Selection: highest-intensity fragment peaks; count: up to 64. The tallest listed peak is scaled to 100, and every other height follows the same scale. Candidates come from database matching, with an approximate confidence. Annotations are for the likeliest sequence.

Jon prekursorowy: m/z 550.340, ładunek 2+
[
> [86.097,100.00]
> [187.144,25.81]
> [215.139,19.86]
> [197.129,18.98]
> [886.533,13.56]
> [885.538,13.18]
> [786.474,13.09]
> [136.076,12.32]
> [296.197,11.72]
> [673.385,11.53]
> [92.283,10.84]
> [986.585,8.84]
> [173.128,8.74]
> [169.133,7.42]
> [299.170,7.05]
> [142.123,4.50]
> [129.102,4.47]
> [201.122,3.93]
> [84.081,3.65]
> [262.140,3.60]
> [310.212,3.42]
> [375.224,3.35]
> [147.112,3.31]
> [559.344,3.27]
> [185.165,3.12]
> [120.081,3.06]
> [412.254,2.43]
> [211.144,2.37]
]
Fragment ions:
147.112 → y1
262.140 → y2
375.224 → y3
559.344 → y5
673.385 → y6
786.474 → y7
885.538 → y8
986.585 → y9
215.139 → b2
129.102 → y1-18
197.129 → b2-18
296.197 → b3-18
187.144 → a2
173.128 → int(TV-28)
201.122 → int(TV)
299.170 → int(LNA)
412.254 → int(LNAL)
84.081 → imm. K-17
86.097 → imm. L/I
Candidates:
* ITVLNALLDK, 99%
Theoretical neutral mass: 1098.6649 Da; Explained intensity: 81%; Bond coverage: 8 of 9

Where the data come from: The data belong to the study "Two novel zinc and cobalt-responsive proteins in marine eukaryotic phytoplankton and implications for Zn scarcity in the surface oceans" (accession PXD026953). The study asks how marine diatoms respond at the proteome level to scarce zinc and cobalt, and identifies two Zn/Co responsive proteins (ZCRP-A and ZCRP-B). In this dataset, Thalassiosira pseudonana cultures grown with added zinc (no cobalt) or with a range of added cobalt (no zinc) were analysed by label-free global proteomics. The sample: organism: Thalassiosira pseudonana; strain: CCMP1335; material: whole cells; treatment: zinc added (no cobalt); time: log phase; medium: EDTA-buffered trace metal seawater medium. Cleaved with trypsin. Acquisition was done on Q Exactive.